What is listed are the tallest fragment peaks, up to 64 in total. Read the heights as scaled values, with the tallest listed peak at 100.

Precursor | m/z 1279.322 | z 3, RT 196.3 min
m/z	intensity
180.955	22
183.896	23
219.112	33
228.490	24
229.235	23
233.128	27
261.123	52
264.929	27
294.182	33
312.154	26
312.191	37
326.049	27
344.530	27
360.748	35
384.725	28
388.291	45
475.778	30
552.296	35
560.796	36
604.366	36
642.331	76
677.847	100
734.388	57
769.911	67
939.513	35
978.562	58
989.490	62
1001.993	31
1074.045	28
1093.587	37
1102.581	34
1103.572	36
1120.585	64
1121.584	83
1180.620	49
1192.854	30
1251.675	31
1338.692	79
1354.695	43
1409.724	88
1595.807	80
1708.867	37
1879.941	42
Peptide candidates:
1. YPLTLSSSASIYALAFAEAGNLWASASDFNLTDLKK: strong
Modified residues: none; Monoisotopic mass: 3834.9356 Da; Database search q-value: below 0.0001; Precursor neutral mass: 3834.944 Da; Order not shown by the fragments: Y1-P2, L3-I11, Y12-A13, L14-A19, G20-L22, S25-A26, F29-L31, T32-D33, L34-K36
Explained peaks:
1409.724,y13
1121.584,b11 M+1
1595.807,y14
1338.692,y12
1120.585,b11
989.490,b10-H2O
978.562,y8
261.123,b2
1180.620,y10
388.291,y3
1354.695,b13
1879.941,y17
312.191,internal PLT
1093.587,y9
604.366,y5
1102.581,b11-H2O
219.112,internal AF
294.182,internal PLT-H2O
233.128,a2

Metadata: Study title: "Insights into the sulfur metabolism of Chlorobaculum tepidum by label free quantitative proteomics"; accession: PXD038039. Derived from Chlorobaculum tepidum TLS. Label-free proteomics of the green sulfur bacterium Chlorobaculum tepidum at different metabolic states: sulfur production (10 h), start (20 h) and end (40 h) of sulfur consumption after incubation. Whole cell lysates and purified extracellular sulfur globules were analysed. Digestion protease: trypsin. Fragmentation method: HCD.